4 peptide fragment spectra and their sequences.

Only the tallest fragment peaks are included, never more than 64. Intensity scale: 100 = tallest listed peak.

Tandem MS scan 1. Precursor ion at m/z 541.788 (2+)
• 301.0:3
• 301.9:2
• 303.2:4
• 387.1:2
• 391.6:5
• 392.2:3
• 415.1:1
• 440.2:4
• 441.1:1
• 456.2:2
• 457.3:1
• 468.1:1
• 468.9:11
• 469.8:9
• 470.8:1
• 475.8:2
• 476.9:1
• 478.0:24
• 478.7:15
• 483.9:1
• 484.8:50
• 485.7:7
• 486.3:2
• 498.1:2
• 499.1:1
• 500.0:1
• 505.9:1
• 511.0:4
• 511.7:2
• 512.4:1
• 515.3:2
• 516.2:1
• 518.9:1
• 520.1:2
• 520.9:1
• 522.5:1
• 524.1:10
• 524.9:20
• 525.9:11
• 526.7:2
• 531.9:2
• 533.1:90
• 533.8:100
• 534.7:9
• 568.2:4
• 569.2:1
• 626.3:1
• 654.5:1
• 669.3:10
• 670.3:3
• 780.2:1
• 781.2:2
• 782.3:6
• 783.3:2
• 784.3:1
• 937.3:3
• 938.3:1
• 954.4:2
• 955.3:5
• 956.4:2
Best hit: NGEITQHRK
Reliability: firm
Interpreted peaks:
303.2 y2
440.2 y3
568.2 y4
669.3 y5
782.3 y6
391.6 y6 2+
484.8 y8 2+
301.0 b3
468.9 b8 2+
475.8 y8-H2O 2+
533.1 p-H2O 2+
441.1 y3 iso1
569.2 y4 iso1
670.3 y5 iso1
783.3 y6 iso1

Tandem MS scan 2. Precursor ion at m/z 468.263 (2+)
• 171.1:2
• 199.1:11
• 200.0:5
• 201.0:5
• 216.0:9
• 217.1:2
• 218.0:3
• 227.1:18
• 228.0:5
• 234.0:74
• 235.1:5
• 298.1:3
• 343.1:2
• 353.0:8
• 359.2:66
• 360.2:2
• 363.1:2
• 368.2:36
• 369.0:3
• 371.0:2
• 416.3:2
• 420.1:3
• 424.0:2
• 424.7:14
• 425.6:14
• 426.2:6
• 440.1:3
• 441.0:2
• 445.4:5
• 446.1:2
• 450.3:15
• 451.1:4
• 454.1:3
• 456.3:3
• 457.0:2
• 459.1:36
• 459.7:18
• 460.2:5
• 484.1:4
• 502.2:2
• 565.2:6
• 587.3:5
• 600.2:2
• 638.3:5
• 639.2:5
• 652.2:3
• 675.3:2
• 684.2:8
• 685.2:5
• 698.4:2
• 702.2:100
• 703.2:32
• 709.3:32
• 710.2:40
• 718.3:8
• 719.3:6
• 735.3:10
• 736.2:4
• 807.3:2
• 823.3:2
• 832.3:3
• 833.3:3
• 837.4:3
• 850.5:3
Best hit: LLAFQESK
Reliability: good
Interpreted peaks:
234.0 y2
363.1 y3
638.3 y5
709.3 y6
227.1 b2
298.1 b3
702.2 b6
216.0 y2-H2O
684.2 b6-H2O
199.1 a2
459.1 p-H2O 2+
703.2 b6 iso1

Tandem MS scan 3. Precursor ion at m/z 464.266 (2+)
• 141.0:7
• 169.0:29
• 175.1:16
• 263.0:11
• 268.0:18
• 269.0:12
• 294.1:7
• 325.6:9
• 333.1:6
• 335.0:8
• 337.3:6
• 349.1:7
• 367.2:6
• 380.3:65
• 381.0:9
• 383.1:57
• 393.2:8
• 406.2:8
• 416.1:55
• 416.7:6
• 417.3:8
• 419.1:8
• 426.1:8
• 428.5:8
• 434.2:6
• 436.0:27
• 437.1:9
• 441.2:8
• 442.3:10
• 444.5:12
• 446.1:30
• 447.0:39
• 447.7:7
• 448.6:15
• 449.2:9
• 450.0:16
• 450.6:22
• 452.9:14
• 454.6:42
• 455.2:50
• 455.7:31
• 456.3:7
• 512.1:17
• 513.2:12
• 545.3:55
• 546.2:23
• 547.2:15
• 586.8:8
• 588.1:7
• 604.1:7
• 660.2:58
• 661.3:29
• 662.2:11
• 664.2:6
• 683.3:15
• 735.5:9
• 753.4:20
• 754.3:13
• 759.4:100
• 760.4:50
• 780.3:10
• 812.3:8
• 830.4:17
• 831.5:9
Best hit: PAVDEKLR
Reliability: firm
Interpreted peaks:
175.1 y1
416.1 y3
545.3 y4
660.2 y5
759.4 y6
380.3 y6 2+
830.4 y7
169.0 b2
268.0 b3
383.1 b4
512.1 b5
753.4 b7
812.3 y7-H2O
141.0 a2
455.2 p-H2O 2+
546.2 y4 iso1
661.3 y5 iso1
754.3 b7 iso1
760.4 y6 iso1
831.5 y7 iso1

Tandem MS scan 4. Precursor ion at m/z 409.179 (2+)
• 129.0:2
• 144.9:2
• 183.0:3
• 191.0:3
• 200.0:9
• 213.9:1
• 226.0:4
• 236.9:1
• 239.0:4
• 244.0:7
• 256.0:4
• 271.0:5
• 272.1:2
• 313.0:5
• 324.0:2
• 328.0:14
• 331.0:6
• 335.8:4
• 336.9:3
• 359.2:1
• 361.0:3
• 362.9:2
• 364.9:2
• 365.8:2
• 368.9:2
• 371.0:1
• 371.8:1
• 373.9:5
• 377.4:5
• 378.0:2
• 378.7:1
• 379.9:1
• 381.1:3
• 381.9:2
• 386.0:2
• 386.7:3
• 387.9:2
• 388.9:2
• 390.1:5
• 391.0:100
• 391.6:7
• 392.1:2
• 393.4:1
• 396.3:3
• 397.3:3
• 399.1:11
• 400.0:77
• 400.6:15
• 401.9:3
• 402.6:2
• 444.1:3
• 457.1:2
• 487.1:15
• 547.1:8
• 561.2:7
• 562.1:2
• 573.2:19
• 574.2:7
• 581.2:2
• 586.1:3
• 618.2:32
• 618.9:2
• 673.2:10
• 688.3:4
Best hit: GSSVIHCD
Reliability: firm
Interpreted peaks:
373.9 y3
487.1 y4
586.1 y5
673.2 y6
331.0 b4
444.1 b5
581.2 b6
328.0 y6-H2O 2+
313.0 b4-H2O
400.0 p-H2O 2+

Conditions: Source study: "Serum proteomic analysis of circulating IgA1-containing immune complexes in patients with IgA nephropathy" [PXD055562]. Sample species: Homo sapiens. The study asks which serum proteins travel with IgA1 in circulating immune complexes in IgA nephropathy. Serum IgA1 from patients and healthy controls was purified and separated by size exclusion chromatography into three molecular forms: immune complexes, polymeric IgA1 and monomeric IgA1. Each form was proteolytically digested and its proteome profiled by LC-MS. The digestion used trypsin. Mass spectrometer used: LTQ Orbitrap Velos. Fragment tolerance: 0.5 m/z.